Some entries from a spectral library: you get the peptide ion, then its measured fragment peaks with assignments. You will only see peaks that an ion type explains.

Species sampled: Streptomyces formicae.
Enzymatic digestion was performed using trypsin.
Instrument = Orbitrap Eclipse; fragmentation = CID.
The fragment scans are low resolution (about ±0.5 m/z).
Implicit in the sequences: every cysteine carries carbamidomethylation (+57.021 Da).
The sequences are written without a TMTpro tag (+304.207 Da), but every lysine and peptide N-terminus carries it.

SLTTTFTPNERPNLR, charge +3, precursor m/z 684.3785
pk 328.13 100 = y5²⁺
pk 498.27 26 = y8²⁺
pk 499.27 55 = y4
pk 505.31 28 = b2
pk 528.85 22 = b7²⁺
pk 606.35 28 = b3
pk 678.43 39 = parent-H2O³⁺
pk 723.72 22 = y12²⁺
pk 776.92 39 = b11²⁺
pk 790.45 41 = b5-H2O
pk 808.50 37 = b5
pk 937.49 27 = b6-H2O
pk 939.00 92 = b14²⁺
pk 995.55 20 = y8
pk 1056.63 26 = b7
pk 1396.65 25 = b10
Confidence: very high